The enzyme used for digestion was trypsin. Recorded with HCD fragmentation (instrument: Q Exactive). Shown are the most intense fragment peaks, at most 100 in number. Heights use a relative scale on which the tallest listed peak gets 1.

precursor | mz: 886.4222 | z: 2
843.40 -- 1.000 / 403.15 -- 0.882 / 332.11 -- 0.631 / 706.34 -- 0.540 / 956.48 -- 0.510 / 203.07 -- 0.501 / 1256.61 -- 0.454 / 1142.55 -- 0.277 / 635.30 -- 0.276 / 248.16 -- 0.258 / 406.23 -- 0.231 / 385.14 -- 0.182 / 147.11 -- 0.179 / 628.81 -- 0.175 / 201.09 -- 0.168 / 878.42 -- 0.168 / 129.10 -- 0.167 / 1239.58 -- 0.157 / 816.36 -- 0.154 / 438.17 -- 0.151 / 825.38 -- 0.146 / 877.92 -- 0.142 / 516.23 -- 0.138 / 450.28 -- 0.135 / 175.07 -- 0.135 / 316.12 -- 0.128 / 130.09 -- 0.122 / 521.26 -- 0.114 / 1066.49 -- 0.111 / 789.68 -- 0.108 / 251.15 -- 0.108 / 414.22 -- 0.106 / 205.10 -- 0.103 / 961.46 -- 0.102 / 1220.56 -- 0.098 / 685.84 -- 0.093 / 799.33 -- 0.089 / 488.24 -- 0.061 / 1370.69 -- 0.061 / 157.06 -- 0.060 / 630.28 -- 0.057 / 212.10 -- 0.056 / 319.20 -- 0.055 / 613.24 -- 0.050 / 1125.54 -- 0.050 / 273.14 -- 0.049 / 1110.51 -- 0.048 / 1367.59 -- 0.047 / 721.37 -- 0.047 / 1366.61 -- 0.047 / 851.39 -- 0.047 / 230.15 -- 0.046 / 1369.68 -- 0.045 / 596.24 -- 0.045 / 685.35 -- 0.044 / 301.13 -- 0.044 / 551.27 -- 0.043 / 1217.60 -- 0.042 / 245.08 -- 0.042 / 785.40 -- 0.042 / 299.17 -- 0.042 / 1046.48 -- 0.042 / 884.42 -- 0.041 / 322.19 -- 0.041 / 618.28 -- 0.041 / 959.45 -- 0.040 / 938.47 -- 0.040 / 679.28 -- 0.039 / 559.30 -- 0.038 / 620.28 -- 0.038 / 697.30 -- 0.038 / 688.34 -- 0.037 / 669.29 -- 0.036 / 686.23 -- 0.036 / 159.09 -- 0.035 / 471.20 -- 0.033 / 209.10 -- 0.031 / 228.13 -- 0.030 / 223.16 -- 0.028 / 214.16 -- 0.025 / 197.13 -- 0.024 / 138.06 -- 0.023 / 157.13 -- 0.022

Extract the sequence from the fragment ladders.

The precursor appears at m/z 886.4222 with charge 2+; its neutral mass is 1770.830 Da.

y ions read from the C-terminal end; the starting point is water plus a proton (19.018):
y1 147.11: +128.09 = K
y2 248.16: +101.05 = T
y3 319.20: +71.04 = A
y4 406.23: +87.03 = S
y5 521.26: +115.03 = D
y6 635.30: +114.04 = N
y7 706.34: +71.04 = A
y8 843.40: +137.06 = H
y9 956.48: +113.08 = L/I
y10 1142.55: +186.07 = W
y11 1256.61: +114.06 = N
y12 1369.68: +113.07 = L/I
Intact peptide (MH+) less the final y ion: 402.16 = a gap (residues unknown)

b ladder, read from the N-terminal end, beginning with a proton (1.007):
b2 203.07: +202.06 = a gap, perhaps A + M, or C + V, or D + S
b3 332.11: +129.04 = E
b4 403.15: +71.04 = A
b5 516.23: +113.08 = L/I
b6 630.28: +114.05 = N
b7 816.36: +186.08 = W
b9 1066.49: +250.13 = a gap, perhaps H + L/I
b? 1366.61: +300.12 = a gap, perhaps H + Y, or N + W

The steps fix {202.06}EALNWLHANDSATK, where a mass stands for residues that they leave open. Any L could be I.

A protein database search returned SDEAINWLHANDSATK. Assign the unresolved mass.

SD accounts for the 202.06 gap (calc. 202.059).
Total: 1770.817 Da calculated, 1770.830 Da from the precursor.

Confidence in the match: 0.99
Labelled peaks: y1-H2O (129.10) | y1-NH3 (130.09) | y1 (147.11) | imm. W (159.09) | a2 (175.07) | int EA (201.09) | b2 (203.07) | int HA (209.10) | int LH-CO (223.16) | int IN (228.13) | y2-H2O (230.15) | int DE (245.08) | y2 (248.16) | int LH (251.15) | int NW-CO (273.14) | int AIN (299.17) | int NW (301.13) | int DEA (316.12) | y3 (319.20) | int LHA (322.19) | b3 (332.11) | b4-H2O (385.14) | b4 (403.15) | y4 (406.23) | int INW (414.22) | int HAND (438.17) | a5 (488.24) | b5 (516.23) | y5 (521.26) | int NWLH (551.27) | b6-NH3 (613.24) | y6-NH3 (618.28) | y11^2+ (628.81) | b6 (630.28) | y6 (635.30) | y12^2+ (685.35) | y7 (706.34) | y14^2+ (785.40) | b7-NH3 (799.33) | b7 (816.36) | y8-H2O (825.38) | y8 (843.40) | y9-H2O (938.47) | y9 (956.48) | b9 (1066.49) | y10-NH3 (1125.54) | y10 (1142.55) | y11-NH3 (1239.58) | y11 (1256.61) | b12 (1366.61) | y12 (1369.68) | y12 M+1 (1370.69)